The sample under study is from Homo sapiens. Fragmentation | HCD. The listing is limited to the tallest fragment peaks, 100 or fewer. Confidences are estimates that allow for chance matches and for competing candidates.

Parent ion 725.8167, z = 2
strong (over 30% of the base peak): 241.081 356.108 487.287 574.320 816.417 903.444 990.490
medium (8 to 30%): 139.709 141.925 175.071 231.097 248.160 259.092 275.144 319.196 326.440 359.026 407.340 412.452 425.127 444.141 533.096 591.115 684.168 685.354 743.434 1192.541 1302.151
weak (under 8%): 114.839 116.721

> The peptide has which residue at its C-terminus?
Lysine, K.

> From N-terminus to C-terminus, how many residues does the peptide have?
14 residues in total.

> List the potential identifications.
EEDSSSNQSPAATK (0.99)

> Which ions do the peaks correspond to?
175.07,internal-SS
231.10,a2
241.08,b2-H2O
248.16,y2
259.09,b2
319.20,y3
356.11,b3-H2O
487.29,y5
574.32,y6
685.35,y7-NH3
816.42,y8
903.44,y9
990.49,y10
1192.54,y12

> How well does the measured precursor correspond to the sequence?
By calculation the m/z is 725.8182, which means an error of -2.1 ppm.

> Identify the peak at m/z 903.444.
The peak at m/z 903.444 is assigned to y9, which represents the last 9 residues (SNQSPAATK), charge 1+.